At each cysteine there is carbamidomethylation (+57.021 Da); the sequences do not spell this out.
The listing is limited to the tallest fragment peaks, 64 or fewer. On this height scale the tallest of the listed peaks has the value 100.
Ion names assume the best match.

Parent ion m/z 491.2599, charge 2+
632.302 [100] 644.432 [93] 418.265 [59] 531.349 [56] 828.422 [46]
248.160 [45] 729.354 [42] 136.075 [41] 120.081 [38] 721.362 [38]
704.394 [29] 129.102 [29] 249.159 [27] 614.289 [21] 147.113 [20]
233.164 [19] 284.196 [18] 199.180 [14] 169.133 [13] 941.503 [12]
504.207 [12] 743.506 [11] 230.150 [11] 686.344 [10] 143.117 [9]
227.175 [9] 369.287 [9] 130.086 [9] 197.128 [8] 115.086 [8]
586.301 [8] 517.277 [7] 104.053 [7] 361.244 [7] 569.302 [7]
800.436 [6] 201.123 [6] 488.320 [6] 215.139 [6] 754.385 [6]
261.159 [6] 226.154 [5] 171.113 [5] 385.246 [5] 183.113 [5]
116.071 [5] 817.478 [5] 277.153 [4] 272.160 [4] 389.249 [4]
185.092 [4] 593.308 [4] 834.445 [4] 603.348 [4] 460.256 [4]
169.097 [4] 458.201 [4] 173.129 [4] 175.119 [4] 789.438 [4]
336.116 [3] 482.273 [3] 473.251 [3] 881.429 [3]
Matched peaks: imm(F) at 120.081, y7 at 721.362, a2 at 233.164, b2 at 261.159, y5 at 593.308, y8 at 834.445, y1 at 175.119
Possible identities:
  FLGAEAFAR: 90%
Modifications: none | Explained intensity: 11% | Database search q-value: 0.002 | Neutral mass: 980.505 Da | Order taken from the database: G3-A4, E5-A8
Likely also present: KPAYGDPVLLGITK, charge 3, m/z 491.29; its peaks: y1 at 147.113, b2 at 226.154, y2 at 248.160, y3 at 361.244, y4 at 418.265, b4 at 460.256, b5 at 517.277, y5 at 531.349, b6 at 632.302, y6 at 644.432, b7 at 729.354, y7 at 743.506, b8 at 828.422, b9 at 941.503

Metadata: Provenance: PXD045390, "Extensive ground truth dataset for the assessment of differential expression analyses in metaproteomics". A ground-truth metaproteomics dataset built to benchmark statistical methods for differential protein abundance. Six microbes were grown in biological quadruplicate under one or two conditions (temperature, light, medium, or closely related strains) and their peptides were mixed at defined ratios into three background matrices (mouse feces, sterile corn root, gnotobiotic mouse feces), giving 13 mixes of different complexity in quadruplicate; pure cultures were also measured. Proteins were cut into peptides with trypsin. Acquisition: HCD on Orbitrap Exploris 480.